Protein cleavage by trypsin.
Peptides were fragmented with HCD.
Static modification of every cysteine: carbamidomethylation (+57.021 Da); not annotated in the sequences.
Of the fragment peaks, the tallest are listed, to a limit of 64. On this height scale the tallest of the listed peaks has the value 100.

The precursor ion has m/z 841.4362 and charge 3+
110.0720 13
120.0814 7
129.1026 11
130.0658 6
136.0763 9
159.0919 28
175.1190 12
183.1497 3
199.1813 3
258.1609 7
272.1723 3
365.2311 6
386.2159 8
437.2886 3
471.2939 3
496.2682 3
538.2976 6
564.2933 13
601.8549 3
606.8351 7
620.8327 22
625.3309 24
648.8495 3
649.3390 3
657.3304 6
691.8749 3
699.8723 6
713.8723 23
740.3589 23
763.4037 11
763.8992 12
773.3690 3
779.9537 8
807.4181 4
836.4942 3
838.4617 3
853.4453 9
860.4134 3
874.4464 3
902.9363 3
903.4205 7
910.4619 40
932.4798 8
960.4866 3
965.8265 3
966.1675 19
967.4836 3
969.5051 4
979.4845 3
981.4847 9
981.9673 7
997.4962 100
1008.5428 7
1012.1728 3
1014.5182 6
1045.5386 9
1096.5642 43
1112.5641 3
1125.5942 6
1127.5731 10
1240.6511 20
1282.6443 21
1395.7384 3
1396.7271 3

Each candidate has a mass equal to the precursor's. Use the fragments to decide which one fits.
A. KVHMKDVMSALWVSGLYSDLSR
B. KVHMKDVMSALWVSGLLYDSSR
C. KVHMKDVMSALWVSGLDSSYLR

C, that is, KVHMKDVMSALWVSGLDSSYLR. Per candidate, the matched b and y ions number 18 for A, 18 for B and 20 for C.

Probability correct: 99%
Annotated peaks:
mz,ion
175.1190,y1
538.2976,y4
625.3309,y5
740.3589,y6
853.4453,y7
910.4619,y8
997.4962,y9
1096.5642,y10
1282.6443,y11
1395.7384,y12
365.2311,b3
496.2682,b4
838.4617,b7
969.5051,b8
1127.5731,b10
564.2933,b10^2
1240.6511,b11
620.8327,b11^2
713.8723,b12^2
763.4037,b13^2
979.4845,y9-H2O
110.0720,H immonium
136.0763,Y immonium
159.0919,W immonium
763.8992,b13^2 iso1